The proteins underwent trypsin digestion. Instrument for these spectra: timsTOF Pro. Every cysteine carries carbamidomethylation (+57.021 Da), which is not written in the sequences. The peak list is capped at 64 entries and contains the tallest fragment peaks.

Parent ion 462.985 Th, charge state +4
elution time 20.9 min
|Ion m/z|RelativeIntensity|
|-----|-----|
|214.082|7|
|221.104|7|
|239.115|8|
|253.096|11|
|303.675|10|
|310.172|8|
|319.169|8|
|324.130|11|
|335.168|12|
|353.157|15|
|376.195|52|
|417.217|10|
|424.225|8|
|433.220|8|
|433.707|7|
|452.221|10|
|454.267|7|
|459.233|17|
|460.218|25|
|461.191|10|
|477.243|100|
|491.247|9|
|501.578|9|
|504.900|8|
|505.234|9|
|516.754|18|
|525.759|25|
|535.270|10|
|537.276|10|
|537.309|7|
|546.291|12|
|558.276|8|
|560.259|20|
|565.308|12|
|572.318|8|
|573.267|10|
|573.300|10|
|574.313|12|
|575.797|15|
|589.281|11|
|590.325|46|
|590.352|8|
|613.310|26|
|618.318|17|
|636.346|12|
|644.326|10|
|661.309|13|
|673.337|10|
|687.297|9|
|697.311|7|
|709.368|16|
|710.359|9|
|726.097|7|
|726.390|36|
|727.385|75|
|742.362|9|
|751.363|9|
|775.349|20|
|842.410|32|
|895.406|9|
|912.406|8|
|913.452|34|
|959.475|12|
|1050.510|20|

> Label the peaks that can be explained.
319.169 (y3); 376.195 (y4); 477.243 (y5); 590.325 (y6); 727.385 (y7); 842.410 (y8); 913.452 (y9); 1050.510 (y10); 525.759 (y10 2+); 751.363 (y14 2+); 459.233 (y5-H2O); 460.218 (y5-NH3); 572.318 (y6-H2O); 573.300 (y6-NH3); 709.368 (y7-H2O); 710.359 (y7-NH3); 516.754 (y10-H2O 2+); 742.362 (y14-H2O 2+); 221.104 (internal TH-H2O); 239.115 (internal TH); 253.096 (internal DH); 324.130 (internal HAD); 353.157 (internal NTH); 461.191 (internal HADH)

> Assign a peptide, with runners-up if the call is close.
YAINTHVHADHITGSGR
Chance of being right: 0.99

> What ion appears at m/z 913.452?
m/z 913.452: y9, the last 9 residues (ADHITGSGR), charge 1+.